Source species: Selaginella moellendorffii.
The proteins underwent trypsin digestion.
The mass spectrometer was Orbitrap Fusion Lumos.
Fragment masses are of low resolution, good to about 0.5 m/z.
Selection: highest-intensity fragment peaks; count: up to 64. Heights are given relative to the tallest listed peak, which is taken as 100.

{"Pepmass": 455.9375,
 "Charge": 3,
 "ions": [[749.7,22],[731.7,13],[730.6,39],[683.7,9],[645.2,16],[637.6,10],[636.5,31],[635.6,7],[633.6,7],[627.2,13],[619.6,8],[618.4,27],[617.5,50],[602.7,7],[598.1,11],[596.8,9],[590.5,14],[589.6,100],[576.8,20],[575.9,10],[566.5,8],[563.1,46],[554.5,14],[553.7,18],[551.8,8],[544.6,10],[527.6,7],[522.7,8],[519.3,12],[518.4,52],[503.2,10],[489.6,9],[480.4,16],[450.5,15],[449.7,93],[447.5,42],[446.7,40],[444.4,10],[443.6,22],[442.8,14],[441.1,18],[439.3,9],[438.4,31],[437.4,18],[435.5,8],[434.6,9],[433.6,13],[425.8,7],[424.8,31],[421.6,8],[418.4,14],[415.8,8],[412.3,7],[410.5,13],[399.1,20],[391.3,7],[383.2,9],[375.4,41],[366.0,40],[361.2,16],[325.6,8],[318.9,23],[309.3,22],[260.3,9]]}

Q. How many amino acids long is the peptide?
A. Number of residues: 12.

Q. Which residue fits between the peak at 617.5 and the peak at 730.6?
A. Difference 113.1, in line with leucine or isoleucine (L/I) (residue mass 113.1).

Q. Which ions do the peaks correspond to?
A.
y2+	260.3
b6++	318.9
y6++	366.0
b7++	375.4
b8++	424.8
b9++	489.6
y4+	518.4
y4+ M+1	519.3
y9++	527.6
y10++	563.1
y5+	617.5
y5+ M+1	618.4
y11++	627.2
b6+	636.5
b6+ M+1	637.6
y6+	730.6
y6+ M+1	731.7
b7+	749.7

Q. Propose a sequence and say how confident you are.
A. LKAPPELVEELK
Confidence in the match: almost certain